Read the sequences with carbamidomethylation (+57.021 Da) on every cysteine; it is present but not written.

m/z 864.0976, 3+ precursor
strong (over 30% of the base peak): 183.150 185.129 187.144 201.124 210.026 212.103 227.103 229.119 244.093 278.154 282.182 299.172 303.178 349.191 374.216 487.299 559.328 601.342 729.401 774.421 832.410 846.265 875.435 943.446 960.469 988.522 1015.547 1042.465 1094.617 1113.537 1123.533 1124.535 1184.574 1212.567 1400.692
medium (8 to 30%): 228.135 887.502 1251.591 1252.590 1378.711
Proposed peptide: AINPESGFFGVAPGSSYLTNPIAMK with a sodium ion in place of a proton (+21.982 Da) (unlocalised)
Confidence: 40%
Competing matches: another sequence or form - 60%
Peak assignments: {"278.154": "y2", "349.191": "y3", "559.328": "y5", "774.421": "y7", "887.502": "y8", "1378.711": "y13", "185.129": "b2", "299.172": "b3", "1042.465": "b10", "1212.567": "b12", "1184.574": "a12", "228.135": "internal-GVA", "282.182": "internal-PIA"}

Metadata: Digestion was done with trypsin. How were the spectra acquired? On Q Exactive, using HCD.